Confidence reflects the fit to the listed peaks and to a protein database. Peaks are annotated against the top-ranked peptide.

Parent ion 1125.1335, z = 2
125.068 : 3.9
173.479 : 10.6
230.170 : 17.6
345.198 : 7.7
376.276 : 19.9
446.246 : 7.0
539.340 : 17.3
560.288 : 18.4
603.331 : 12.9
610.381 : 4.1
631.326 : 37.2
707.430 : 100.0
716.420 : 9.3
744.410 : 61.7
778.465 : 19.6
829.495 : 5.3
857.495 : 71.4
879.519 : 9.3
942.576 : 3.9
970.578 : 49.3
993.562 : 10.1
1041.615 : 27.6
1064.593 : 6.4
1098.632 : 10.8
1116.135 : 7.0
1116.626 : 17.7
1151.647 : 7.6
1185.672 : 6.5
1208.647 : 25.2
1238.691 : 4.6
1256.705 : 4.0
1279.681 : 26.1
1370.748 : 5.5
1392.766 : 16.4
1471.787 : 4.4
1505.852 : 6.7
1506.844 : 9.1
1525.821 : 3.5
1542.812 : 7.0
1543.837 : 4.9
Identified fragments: 376.28: y1+, 539.34: y2+, 610.38: y3+, 707.43: y4+, 778.47: y5+, 879.52: y6+, 993.56: y7+, 1064.59: y8+, 1208.65: y10+, 1279.68: y11+, 1392.77: y12+, 1505.85: y13+, 345.20: b1+, 446.25: b2+, 560.29: b3+, 631.33: b4+, 744.41: b5+, 857.50: b6+, 970.58: b7+, 1041.62: b8+, 1098.63: b9+, 1185.67: b10+, 1256.71: b11+, 1370.75: b12+, 1471.79: b13+, 1238.69: b11-H2O+, 603.33: a4+, 829.50: a6+, 1116.14: parent-H2O++, 1116.63: parent-NH3++, 230.17: tag ion, 1506.84: y13+ M+1
Plausible peptides:
1. [TMT6plex]-DTNALLLAGSANTAPAYK[TMT6plex] (0.99)
Modifications: a TMT 6/10/11-plex tag on the N-terminus and a TMT 6/10/11-plex tag on K18
Formula: C94[13C]8H167N23[15N]2O31
Error: +2.5 ppm
Bonds covered: 17 of 17
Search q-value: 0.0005
Stretches of unproven order: none

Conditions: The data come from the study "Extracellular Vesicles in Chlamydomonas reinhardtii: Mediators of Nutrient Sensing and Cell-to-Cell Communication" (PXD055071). This one is from Chlamydomonas reinhardtii. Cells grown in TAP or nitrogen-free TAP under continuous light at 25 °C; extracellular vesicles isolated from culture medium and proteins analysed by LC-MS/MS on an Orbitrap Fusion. Experimental condition: material: extracellular vesicles from culture medium. Peptides were produced with trypsin as the protease. Fragmentation: HCD; instrument: Orbitrap Fusion.